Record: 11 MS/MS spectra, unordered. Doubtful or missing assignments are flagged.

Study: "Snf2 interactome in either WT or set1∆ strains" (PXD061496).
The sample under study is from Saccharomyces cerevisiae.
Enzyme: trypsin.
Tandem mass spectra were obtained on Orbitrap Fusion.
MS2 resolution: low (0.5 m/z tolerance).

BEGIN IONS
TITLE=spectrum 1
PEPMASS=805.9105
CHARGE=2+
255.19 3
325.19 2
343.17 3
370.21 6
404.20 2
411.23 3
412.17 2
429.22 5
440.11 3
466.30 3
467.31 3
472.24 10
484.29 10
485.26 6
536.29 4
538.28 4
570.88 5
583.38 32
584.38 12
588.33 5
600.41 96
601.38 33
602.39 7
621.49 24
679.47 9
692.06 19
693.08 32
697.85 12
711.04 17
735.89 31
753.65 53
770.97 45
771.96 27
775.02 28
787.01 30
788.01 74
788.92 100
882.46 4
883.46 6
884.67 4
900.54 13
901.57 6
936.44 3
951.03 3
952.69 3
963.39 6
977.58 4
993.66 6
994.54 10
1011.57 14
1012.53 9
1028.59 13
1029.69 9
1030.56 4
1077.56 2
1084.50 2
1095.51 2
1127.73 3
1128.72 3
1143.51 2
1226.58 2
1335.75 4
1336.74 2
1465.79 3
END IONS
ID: (+27.99)-LLDNVQANDPAREK [85%] or anything else [15%]
Interpreted peaks: {"600.41": "y5", "601.38": "y5+i", "583.38": "b5", "621.49": "y11^2", "1011.57": "b9", "900.54": "y8", "1028.59": "y9", "584.38": "b5+i", "484.29": "b4", "994.54": "b9-NH3", "1029.69": "y9+i", "1012.53": "b9+i", "370.21": "b3", "993.66": "b9-H2O", "901.57": "y8+i", "883.46": "y8-NH3", "882.46": "y8-H2O", "1335.75": "b12", "466.30": "b4-H2O", "255.19": "b2", "1127.73": "y10", "1128.72": "y10+i", "1336.74": "b12+i"}

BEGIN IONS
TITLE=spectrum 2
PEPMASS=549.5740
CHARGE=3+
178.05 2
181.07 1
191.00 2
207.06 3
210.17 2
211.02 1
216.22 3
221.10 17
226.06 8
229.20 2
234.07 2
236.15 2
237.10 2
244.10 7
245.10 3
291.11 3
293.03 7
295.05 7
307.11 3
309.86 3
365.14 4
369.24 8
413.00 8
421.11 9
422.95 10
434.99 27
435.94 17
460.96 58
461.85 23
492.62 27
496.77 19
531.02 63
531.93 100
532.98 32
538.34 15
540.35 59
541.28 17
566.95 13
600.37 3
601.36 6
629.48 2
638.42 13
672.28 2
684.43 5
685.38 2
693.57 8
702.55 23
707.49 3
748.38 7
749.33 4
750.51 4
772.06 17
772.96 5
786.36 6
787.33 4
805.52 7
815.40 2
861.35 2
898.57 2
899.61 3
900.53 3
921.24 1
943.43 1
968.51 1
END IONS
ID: NEQEREIM(+15.99)N(+0.98)DHSK [75%] or anything else [25%]
Interpreted peaks: {"702.55": "y11^2", "638.42": "y10^2", "693.57": "y11-H2O^2", "226.06": "b2-H2O", "748.38": "y6", "244.10": "b2", "786.36": "b6", "601.36": "y5", "749.33": "y6+i", "787.33": "b6+i", "707.49": "b11^2", "899.61": "b7", "234.07": "y2", "861.35": "y7"}

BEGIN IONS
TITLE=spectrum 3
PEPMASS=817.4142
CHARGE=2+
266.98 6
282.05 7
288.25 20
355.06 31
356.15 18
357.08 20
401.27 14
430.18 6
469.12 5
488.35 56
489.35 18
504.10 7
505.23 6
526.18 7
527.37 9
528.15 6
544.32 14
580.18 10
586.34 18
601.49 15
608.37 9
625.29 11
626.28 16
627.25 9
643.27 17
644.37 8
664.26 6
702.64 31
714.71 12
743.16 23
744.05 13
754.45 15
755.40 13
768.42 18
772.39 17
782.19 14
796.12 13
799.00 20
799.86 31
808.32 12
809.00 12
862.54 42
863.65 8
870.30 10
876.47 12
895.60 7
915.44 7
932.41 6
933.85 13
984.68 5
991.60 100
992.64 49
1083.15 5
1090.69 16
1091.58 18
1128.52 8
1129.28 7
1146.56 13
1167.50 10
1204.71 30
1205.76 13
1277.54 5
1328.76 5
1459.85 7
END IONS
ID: VGSE(+57.02)NVEC(+57.02)TISILR [55%] or (+57.02)-VGSENVEC(+57.02)TISILR [15%] or anything else [30%]
The doubt is over which residue is modified.
Interpreted peaks for the leading candidate: {"991.60": "y8", "488.35": "y4", "992.64": "y8+i", "862.54": "y7", "702.64": "y6", "1204.71": "y10", "288.25": "y2", "489.35": "y4+i", "772.39": "b7", "643.27": "b6", "626.28": "b6-NH3", "1090.69": "y9", "601.49": "y5", "754.45": "b7-H2O", "401.27": "y3", "544.32": "b5", "1205.76": "y10+i", "1146.56": "b10", "808.32": "precursor-H2O^2", "625.29": "b6-H2O", "527.37": "b5-NH3", "644.37": "b6+i", "863.65": "y7+i", "1128.52": "b10-H2O", "915.44": "b8-NH3", "526.18": "b5-H2O", "932.41": "b8", "430.18": "b4", "1328.76": "b12-H2O"}

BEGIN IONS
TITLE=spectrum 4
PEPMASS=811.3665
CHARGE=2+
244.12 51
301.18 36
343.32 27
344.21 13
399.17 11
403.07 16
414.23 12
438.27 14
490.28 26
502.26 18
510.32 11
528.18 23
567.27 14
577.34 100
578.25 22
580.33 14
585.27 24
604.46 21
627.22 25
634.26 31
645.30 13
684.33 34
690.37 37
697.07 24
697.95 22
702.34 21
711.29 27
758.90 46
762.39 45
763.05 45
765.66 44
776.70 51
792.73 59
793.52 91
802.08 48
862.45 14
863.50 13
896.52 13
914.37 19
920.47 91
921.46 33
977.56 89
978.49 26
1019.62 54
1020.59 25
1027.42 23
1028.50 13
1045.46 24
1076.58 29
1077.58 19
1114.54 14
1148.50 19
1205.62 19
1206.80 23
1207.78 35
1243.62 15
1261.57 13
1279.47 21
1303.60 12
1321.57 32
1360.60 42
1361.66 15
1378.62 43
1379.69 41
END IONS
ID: EASEEVDD(+57.02)LSM(+15.99)VPK [55%] or EASEE(+57.02)VDDLSM(+15.99)VPK [10%] or anything else [35%]
The doubt is over which residue is modified.
Interpreted peaks for the leading candidate: {"577.34": "y5", "977.56": "y8", "244.12": "y2", "802.08": "precursor-H2O^2", "1378.62": "b12", "1360.60": "b12-H2O", "1379.69": "b12+i", "690.37": "y6", "1076.58": "y9", "343.32": "y3", "711.29": "y12^2", "978.49": "y8+i", "490.28": "y4", "627.22": "b6-H2O", "1045.46": "b9", "1027.42": "b9-H2O", "528.18": "b5-H2O", "578.25": "y5+i", "1279.47": "b11", "1205.62": "y10", "914.37": "b8-H2O", "1077.58": "y9+i", "1361.66": "b12-H2O+i", "1114.54": "b10-H2O", "862.45": "y7", "645.30": "b6", "1028.50": "b9-H2O+i", "1261.57": "b11-H2O", "399.17": "b4-H2O"}

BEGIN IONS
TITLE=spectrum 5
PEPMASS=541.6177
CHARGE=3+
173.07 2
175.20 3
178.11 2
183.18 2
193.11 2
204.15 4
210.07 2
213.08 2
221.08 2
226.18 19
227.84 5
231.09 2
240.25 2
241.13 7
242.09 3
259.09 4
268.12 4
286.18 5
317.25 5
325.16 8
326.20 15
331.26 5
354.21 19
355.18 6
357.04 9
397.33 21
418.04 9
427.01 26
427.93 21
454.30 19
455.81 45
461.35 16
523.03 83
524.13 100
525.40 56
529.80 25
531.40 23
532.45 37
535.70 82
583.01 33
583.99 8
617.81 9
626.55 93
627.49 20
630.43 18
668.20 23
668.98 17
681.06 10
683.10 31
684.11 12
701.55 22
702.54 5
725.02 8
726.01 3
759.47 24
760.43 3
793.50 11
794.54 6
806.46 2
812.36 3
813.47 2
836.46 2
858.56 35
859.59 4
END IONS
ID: unassigned

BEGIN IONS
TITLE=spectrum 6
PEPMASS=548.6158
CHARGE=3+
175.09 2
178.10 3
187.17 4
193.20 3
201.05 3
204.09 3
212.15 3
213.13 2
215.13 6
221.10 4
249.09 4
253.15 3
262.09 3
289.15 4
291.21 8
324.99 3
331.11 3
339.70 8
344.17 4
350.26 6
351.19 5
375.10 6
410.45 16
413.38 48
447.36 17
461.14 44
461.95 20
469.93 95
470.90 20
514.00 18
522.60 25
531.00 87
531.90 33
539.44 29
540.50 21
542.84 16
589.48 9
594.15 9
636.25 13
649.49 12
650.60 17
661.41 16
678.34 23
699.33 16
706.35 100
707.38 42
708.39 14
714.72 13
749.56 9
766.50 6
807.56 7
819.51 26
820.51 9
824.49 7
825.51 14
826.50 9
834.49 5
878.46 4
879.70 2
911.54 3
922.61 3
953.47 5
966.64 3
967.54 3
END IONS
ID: RVPNPNFLGNC(+57.02)N(+0.98)IK [70%] or RVPNPNFLGN(+0.98)C(+57.02)NIK [25%]
The doubt is over which residue is modified.
Interpreted peaks for the leading candidate: {"706.35": "y6", "469.93": "b8^2", "413.38": "b7^2", "707.38": "y6+i", "819.51": "y7", "678.34": "b6", "661.41": "b6-NH3", "542.84": "precursor-H2O^3", "410.45": "y7^2", "825.51": "b7", "649.49": "y5", "826.50": "b7+i", "749.56": "b13^2", "820.51": "y7+i", "589.48": "y10^2", "339.70": "b6^2", "807.56": "b7-H2O", "966.64": "y8"}

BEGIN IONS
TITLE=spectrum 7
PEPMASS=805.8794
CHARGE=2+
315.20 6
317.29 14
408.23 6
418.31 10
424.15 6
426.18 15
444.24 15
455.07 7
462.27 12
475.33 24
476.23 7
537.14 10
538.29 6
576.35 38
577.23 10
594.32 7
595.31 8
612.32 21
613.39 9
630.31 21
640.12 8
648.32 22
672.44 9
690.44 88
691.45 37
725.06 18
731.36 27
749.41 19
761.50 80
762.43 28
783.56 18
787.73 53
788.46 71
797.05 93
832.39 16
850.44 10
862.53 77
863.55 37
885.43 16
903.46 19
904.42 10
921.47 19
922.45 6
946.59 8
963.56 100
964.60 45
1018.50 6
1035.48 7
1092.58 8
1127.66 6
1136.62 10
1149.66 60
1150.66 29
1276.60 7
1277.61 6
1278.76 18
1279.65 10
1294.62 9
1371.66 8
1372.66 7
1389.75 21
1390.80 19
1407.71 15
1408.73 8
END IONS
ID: SGSTEE(+57.02)TTANTGTIGK [75%] or anything else [25%]
Interpreted peaks: {"963.56": "y10", "797.05": "precursor-H2O^2", "690.44": "y7", "761.50": "y8", "862.53": "y9", "1149.66": "y11", "964.60": "y10+i", "576.35": "y6", "863.55": "y9+i", "691.45": "y7+i", "1150.66": "y11+i", "762.43": "y8+i", "731.36": "b7-H2O", "475.33": "y5", "648.32": "b6", "1389.75": "b14-H2O", "630.31": "b6-H2O", "921.47": "b9", "1390.80": "b14-H2O+i", "903.46": "b9-H2O", "749.41": "b7", "1278.76": "y12", "725.06": "y14-H2O^2", "832.39": "b8-H2O", "1407.71": "b14", "444.24": "b5-H2O", "317.29": "y3", "462.27": "b5", "904.42": "b9-H2O+i", "418.31": "y4", "850.44": "b8", "577.23": "y6+i", "1136.62": "b11", "1279.65": "y12+i", "672.44": "y7-H2O", "1294.62": "b13", "1408.73": "b14+i", "640.12": "y12^2", "946.59": "y10-NH3", "1276.60": "b13-H2O", "476.23": "y5+i", "1035.48": "b10", "315.20": "b4-H2O", "1018.50": "b10-NH3", "922.45": "b9+i"}

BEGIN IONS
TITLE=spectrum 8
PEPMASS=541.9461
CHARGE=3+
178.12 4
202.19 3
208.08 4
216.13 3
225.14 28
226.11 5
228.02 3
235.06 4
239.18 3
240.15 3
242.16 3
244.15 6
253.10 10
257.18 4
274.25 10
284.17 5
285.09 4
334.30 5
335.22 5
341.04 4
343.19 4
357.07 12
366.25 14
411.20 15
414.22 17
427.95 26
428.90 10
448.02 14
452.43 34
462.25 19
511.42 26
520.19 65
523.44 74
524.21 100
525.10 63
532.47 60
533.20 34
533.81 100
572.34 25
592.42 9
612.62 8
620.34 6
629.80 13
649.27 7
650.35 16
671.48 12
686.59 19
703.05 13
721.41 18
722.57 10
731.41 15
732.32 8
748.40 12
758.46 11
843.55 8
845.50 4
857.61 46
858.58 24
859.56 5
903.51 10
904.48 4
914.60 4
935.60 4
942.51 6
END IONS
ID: DHLIIEPE(+57.02)EEKSK [30%] or anything else [70%]
Interpreted peaks: {"452.43": "y7^2", "225.14": "a2", "686.59": "y11^2", "721.41": "b6", "366.25": "b3", "629.80": "y10^2", "253.10": "b2", "903.51": "y7", "722.57": "b6+i", "592.42": "b5", "620.34": "y5", "904.48": "y7+i", "235.06": "b2-H2O", "240.15": "b4^2", "216.13": "y2-H2O"}

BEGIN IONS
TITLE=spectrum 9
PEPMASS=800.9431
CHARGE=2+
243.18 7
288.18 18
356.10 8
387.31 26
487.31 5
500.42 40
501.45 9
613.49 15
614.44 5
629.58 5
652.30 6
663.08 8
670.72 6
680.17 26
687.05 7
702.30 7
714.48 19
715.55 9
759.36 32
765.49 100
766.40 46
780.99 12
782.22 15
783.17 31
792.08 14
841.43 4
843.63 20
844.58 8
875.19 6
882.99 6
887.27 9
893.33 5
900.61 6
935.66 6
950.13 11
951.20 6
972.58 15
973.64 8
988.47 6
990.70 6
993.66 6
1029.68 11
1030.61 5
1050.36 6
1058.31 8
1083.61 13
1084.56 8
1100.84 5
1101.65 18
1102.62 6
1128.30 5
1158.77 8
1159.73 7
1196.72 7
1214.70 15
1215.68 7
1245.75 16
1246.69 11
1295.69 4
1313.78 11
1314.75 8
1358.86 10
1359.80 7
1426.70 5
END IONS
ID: IELSE(+57.02)EETLLVIR [65%] or IELSEE(+57.02)ETLLVIR [5%] or anything else [30%]
The doubt is over which residue is modified.
Interpreted peaks for the leading candidate: {"500.42": "y4", "680.17": "y11^2", "387.31": "y3", "843.63": "y7", "714.48": "y6", "288.18": "y2", "1101.65": "b9", "1245.75": "y10", "613.49": "y5", "1214.70": "b10", "972.58": "y8", "792.08": "precursor-H2O^2", "1083.61": "b9-H2O", "1313.78": "b11", "1246.69": "y10+i", "1358.86": "y11", "501.45": "y4+i", "715.55": "y6+i", "844.58": "y7+i", "1084.56": "b9-H2O+i", "1314.75": "b11+i", "973.64": "y8+i", "1158.77": "y9", "1215.68": "b10+i", "1359.80": "y11+i", "243.18": "b2", "1196.72": "b10-H2O", "988.47": "b8", "1102.62": "b9+i", "1426.70": "b12", "614.44": "y5+i", "1295.69": "b11-H2O"}

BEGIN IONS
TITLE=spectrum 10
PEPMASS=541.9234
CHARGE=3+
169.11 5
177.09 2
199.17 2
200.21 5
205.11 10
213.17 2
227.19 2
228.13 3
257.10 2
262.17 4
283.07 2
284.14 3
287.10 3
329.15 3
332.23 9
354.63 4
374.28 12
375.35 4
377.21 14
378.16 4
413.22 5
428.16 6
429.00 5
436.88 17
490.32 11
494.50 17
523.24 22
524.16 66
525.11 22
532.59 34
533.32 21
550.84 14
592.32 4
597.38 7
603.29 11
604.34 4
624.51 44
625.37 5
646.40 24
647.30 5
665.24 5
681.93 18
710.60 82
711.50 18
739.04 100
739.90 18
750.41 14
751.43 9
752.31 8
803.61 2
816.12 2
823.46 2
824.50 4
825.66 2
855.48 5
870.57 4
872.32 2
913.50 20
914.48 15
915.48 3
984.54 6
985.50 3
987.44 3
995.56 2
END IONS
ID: FGGDFLDFQVH(+57.02)ER [45%] or FGGDFLDFQVHE(+57.02)R [25%] or anything else [30%]
The doubt is over which residue is modified.
Interpreted peaks for the leading candidate: {"739.04": "y12^2", "710.60": "y11^2", "524.16": "b5", "624.51": "y9^2", "525.11": "b5+i", "681.93": "y10^2", "436.88": "y6^2", "494.50": "y7^2", "377.21": "b4", "550.84": "y8^2", "205.11": "b2", "597.38": "y4", "262.17": "b3", "378.16": "b4+i", "287.10": "y2-NH3", "987.44": "y7", "177.09": "a2", "872.32": "y6"}

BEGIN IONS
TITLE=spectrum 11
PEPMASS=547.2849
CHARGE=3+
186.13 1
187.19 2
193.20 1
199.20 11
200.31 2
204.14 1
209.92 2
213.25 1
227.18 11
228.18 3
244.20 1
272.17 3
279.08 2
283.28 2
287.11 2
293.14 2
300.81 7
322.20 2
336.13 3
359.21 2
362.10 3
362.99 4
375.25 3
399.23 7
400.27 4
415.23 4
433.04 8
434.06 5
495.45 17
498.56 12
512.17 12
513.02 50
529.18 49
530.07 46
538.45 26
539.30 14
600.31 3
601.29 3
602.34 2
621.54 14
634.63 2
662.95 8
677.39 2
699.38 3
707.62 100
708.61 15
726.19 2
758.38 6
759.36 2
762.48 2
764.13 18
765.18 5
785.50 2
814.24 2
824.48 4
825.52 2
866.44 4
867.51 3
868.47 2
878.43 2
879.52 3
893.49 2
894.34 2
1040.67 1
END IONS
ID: LLD(+57.02)NVQANDPAREK [40%] or anything else [60%]
Interpreted peaks: {"707.62": "y12^2", "513.02": "b4", "764.13": "y13^2", "495.45": "b4-H2O", "621.54": "y11^2", "512.17": "b9-H2O^2 or b9-NH3^2", "227.18": "b2", "199.20": "a2", "399.23": "b3", "600.31": "y5"}